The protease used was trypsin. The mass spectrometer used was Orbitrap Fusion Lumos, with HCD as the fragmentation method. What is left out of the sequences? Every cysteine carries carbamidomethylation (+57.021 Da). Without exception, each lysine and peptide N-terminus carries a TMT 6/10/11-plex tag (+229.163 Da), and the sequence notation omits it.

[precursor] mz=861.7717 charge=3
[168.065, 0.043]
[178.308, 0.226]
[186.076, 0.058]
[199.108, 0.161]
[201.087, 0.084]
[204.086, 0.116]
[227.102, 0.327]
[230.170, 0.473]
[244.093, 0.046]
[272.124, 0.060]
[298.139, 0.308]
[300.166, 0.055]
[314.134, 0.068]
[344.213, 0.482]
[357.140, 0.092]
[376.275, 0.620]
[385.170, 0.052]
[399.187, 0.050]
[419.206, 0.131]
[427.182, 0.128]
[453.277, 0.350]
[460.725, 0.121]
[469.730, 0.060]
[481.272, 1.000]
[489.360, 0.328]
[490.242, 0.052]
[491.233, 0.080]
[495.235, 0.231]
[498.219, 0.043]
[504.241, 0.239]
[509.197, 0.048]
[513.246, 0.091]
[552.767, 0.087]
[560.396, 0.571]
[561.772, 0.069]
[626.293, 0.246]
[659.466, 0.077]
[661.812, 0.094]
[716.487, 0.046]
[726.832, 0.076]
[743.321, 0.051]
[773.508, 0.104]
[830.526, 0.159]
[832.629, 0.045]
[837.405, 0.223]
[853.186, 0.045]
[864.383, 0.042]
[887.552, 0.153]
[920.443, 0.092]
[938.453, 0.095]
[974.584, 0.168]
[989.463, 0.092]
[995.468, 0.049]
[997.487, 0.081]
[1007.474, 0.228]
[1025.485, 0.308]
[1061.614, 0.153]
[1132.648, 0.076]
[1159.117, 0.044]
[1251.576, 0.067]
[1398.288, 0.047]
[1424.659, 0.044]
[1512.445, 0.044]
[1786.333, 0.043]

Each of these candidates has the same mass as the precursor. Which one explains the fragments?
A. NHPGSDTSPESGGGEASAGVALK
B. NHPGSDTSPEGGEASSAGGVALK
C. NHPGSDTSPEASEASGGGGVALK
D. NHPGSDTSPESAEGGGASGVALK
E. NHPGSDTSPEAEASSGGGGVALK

E
How many b and y ions does each candidate match? 17 for A, 17 for B, 21 for C, 16 for D and 23 for E.

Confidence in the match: very strong
Peak identities: {"376.275": "y1", "489.360": "y2", "560.396": "y3", "659.466": "y4", "716.487": "y5", "773.508": "y6", "830.526": "y7", "887.552": "y8", "974.584": "y9", "1061.614": "y10", "1132.648": "y11", "344.213": "b1", "481.272": "b2", "837.405": "b6", "419.206": "b6++", "938.453": "b7", "469.730": "b7++", "1025.485": "b8", "513.246": "b8++", "561.772": "b9++", "1251.576": "b10", "626.293": "b10++", "661.812": "b11++", "920.443": "b7-H2O", "460.725": "b7-H2O++", "1007.474": "b8-H2O", "504.241": "b8-H2O++", "552.767": "b9-H2O++", "453.277": "a2", "997.487": "a8", "199.108": "int. PE-CO", "201.087": "int. EA", "227.102": "int. PE", "272.124": "int. AEA", "298.139": "int. PEA", "314.134": "int. SPE", "357.140": "int. PGSD", "385.170": "int. SPEA", "427.182": "int. PEAE", "498.219": "int. PEAEA", "230.170": "cleaved tag"}